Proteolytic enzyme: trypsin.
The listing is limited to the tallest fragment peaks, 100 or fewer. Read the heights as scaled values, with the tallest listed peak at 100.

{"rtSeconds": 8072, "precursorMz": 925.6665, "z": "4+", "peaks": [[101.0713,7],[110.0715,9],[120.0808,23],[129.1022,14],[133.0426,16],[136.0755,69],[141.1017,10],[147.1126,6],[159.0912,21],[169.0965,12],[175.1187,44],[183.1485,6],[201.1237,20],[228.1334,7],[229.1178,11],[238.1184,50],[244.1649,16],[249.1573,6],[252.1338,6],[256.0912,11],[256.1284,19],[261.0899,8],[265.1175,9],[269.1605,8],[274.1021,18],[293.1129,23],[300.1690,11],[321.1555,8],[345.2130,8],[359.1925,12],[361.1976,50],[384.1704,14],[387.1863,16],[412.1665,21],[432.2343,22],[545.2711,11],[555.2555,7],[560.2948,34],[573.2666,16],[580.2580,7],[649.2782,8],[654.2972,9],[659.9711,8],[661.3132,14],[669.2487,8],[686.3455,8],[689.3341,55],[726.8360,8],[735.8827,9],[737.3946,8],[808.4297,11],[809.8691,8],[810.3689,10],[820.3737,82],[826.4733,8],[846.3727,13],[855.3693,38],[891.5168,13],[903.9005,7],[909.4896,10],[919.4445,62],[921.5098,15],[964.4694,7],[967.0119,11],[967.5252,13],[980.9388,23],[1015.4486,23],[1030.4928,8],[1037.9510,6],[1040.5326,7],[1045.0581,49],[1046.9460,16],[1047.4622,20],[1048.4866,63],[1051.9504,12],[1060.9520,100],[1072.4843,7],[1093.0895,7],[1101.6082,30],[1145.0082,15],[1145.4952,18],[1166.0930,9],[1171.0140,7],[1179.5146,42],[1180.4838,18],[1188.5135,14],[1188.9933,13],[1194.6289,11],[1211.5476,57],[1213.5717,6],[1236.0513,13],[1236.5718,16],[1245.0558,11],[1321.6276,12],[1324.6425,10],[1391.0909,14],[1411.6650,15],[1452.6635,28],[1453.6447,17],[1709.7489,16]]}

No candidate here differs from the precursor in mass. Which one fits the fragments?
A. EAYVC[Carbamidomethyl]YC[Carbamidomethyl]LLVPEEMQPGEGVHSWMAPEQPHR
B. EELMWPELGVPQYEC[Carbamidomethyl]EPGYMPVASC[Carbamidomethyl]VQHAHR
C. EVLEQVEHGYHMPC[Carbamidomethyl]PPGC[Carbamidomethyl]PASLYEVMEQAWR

Answer: C, EVLEQVEHGYHMPC[Carbamidomethyl]PPGC[Carbamidomethyl]PASLYEVMEQAWR.

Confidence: almost certain, 98%
Peak identities:
101.0713  imm(Q)
110.0715  imm(H)
133.0426  imm(C(cam))
136.0755  imm(Y)
141.1017  PA-CO internal
159.0912  imm(W)
169.0965  PA internal
175.1187  y1
201.1237  a2
228.1334  QV internal
229.1178  b2
238.1184  PAS-H2O internal
252.1338  PPG internal
256.1284  PAS internal
261.0899  ME internal
265.1175  YE-CO internal
293.1129  YE internal
361.1976  y2
412.1665  C[Carbamidomethyl]PPG internal
432.2343  y3
560.2948  y4
580.2580  PPGC[Carbamidomethyl]PA internal
654.2972  b17^3
661.3132  b11^2
669.2487  PC[Carbamidomethyl]PPGC[Carbamidomethyl] internal
689.3341  y5
726.8360  b12^2
820.3737  y6
846.3727  b14-H2O^2
855.3693  b14^2
903.9005  b15^2
919.4445  y7
964.4694  b8
980.9388  b17^2
1047.4622  b27^3
1048.4866  y8
1051.9504  b18-H2O^2
1060.9520  b18^2
1145.0082  b20^2
1179.5146  b21-H2O^2
1188.5135  b21^2
1211.5476  y9
1236.0513  b22-H2O^2
1245.0558  b22^2
1321.6276  b11
1324.6425  y10
1391.0909  b24^2
1411.6650  y11
1452.6635  b12
1709.7489  b14